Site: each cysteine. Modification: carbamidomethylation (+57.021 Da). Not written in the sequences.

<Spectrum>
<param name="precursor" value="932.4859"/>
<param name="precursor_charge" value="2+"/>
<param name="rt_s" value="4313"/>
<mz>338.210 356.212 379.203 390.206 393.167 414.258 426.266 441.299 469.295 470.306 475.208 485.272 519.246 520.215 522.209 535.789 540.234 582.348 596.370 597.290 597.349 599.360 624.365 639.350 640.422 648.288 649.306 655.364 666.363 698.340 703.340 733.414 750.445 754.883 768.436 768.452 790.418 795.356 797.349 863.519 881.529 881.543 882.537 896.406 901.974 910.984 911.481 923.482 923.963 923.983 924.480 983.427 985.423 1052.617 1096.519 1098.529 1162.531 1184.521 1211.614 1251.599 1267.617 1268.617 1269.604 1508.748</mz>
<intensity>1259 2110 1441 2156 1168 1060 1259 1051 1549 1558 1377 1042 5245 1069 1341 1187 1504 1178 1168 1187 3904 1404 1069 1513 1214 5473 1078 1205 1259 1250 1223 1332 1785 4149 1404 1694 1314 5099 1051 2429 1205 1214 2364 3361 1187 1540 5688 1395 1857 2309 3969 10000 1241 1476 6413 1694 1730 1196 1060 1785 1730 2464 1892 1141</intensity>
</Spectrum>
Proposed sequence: ELLLQK(+43.01)LSTFEETNR - 0.90
PTMs: carbamylation on K6
Theoretical neutral mass: 1862.9738 Da
Precursor mass error: -8.9 ppm
Cleavages seen: 10 of 14
Precursor neutral mass: 1862.957 Da
Residues the ladder does not order: E1-L3, T13-R15
Fragment matches:
m/z 390.206: y3
m/z 519.246: y4
m/z 648.288: y5
m/z 795.356: y6
m/z 896.406: y7
m/z 983.427: y8
m/z 1096.519: y9
m/z 1267.617: y10
m/z 698.340: y11++
m/z 1508.748: y12
m/z 754.883: y12++
m/z 356.212: b3
m/z 469.295: b4
m/z 597.349: b5
m/z 768.452: b6
m/z 881.543: b7
m/z 338.210: b3-H2O
m/z 750.445: b6-H2O
m/z 863.519: b7-H2O
m/z 923.482: precursor-H2O++
m/z 923.983: precursor-NH3++
m/z 924.480: precursor-NH3++ 13C
m/z 1268.617: y10 13C

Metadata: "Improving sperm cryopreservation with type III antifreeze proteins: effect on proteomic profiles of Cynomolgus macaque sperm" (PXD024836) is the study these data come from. Experimental condition: organism: Macaca fascicularis; material: sperm. Digestion was done with trypsin. Spectra from timsTOF Pro.